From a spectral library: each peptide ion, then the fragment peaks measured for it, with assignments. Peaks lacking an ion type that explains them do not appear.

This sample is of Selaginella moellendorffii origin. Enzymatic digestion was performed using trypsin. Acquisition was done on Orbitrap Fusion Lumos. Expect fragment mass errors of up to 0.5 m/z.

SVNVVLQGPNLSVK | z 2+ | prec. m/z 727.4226
333.36, 62 <y3+> | 382.24, 65 <b4-H2O+> | 400.37, 149 <b4+> | 481.36, 150 <b5-H2O+> | 499.41, 232 <b5+> | 594.55, 163 <b6-H2O+> | 612.49, 167 <b6+> | 634.61, 139 <y12++> | 657.60, 250 <y6+> | 658.49, 71 <y6+ isotope> |
697.59, 61 <y7-NH3+> | 714.59, 999 <y7+> | 715.68, 274 <y7+ isotope> | 718.86, 480 <prec-H2O++> | 740.61, 100 <b7+> | 797.70, 154 <b8+> | 842.63, 432 <y8+> | 843.59, 130 <y8+ isotope> | 955.79, 582 <y9+> | 956.75, 195 <y9+ isotope> |
1054.83, 340 <y10+> | 1055.83, 147 <y10+ isotope> | 1121.89, 156 <b11+> | 1208.88, 68 <b12+> | 1308.03, 79 <b13+>
Chance of being right: 99%

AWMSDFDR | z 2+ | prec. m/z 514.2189
230.24, 50 <a2+> | 258.17, 312 <b2+> | 389.22, 117 <b3+> | 437.29, 48 <y3+> | 476.42, 32 <b4+> | 505.53, 209 <prec-H2O++> | 552.37, 56 <y4+> | 591.42, 33 <b5+> | 639.44, 457 <y5+> | 640.39, 121 <y5+ isotope> |
770.48, 999 <y6+> | 771.45, 378 <y6+ isotope> | 853.57, 63 <b7+> | 854.56, 32 <b7+ isotope>
Chance of being right: 99%